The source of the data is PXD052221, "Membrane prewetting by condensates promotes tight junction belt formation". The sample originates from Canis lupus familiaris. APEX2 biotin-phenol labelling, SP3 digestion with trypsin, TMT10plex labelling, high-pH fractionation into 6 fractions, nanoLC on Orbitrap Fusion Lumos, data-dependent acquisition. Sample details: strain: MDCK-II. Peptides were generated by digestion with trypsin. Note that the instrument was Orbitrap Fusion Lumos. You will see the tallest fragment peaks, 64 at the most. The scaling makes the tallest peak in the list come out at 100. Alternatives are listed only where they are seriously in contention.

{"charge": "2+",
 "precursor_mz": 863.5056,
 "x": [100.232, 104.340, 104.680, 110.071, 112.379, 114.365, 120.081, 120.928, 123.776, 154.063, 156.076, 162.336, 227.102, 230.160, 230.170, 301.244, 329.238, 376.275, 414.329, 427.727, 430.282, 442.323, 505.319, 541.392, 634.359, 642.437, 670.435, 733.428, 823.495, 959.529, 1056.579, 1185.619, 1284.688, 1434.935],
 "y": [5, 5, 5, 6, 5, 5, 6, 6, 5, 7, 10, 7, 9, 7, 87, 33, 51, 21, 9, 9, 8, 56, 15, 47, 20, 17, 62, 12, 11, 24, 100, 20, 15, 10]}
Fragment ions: y1 376.275; y2 505.319; y3 634.359; y4 733.428; y6 959.529; y7 1056.579; y8 1185.619; y9 1284.688; b1 329.238; b2 442.323; b3 541.392; b4 670.435; a1 301.244; a2 414.329; a4 642.437; internal-EP 227.102; whole tag 230.170
Suggested sequence: [TMT6plex]-VLVEPPEVEEK[TMT6plex]
How sure: confident, 99%
Modified residues: a TMT 6/10/11-plex tag on the N-terminus and a TMT 6/10/11-plex tag on K11; Elemental formula: C73[13C]8H134N14[15N]2O24; Bonds covered: 9 of 10; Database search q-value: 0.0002; Order not fixed by the main ion series: P6-E7